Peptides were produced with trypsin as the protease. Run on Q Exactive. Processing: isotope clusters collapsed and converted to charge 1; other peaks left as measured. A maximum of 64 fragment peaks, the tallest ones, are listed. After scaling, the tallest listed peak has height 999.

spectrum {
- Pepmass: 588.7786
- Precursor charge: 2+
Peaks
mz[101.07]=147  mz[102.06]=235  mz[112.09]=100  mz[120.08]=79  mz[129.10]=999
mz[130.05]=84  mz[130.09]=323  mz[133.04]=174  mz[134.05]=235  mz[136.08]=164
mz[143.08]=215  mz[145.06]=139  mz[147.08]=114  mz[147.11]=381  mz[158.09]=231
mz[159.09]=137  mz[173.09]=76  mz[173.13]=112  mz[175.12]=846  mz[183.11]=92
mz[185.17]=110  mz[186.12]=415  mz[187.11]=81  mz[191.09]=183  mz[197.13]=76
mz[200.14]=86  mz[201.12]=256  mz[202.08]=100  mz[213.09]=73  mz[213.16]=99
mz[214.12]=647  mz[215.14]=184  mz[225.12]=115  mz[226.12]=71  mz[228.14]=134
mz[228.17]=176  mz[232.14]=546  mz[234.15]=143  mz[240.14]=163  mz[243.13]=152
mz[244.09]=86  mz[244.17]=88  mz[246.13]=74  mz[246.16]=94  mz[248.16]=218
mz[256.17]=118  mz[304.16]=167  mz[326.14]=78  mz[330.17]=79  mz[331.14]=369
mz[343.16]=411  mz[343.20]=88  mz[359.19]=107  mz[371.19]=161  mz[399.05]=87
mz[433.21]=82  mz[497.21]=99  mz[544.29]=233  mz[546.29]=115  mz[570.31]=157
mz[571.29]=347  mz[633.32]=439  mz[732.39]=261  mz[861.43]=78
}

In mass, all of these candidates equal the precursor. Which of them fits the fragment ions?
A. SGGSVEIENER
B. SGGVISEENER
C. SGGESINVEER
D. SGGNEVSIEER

D - SGGNEVSIEER. Matches (b and y ions) = 4 for A, 4 for B, 5 for C and 9 for D.

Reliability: 99%
Annotation: 102.06 is immonium E | 112.09 is immonium R-NH3 | 145.06 is b(2) | 158.09 is y(1)-NH3 | 175.12 is y(1) | 202.08 is b(3) | 304.16 is y(2) | 433.21 is y(3) | 546.29 is y(4) | 633.32 is y(5) | 732.39 is y(6) | 861.43 is y(7)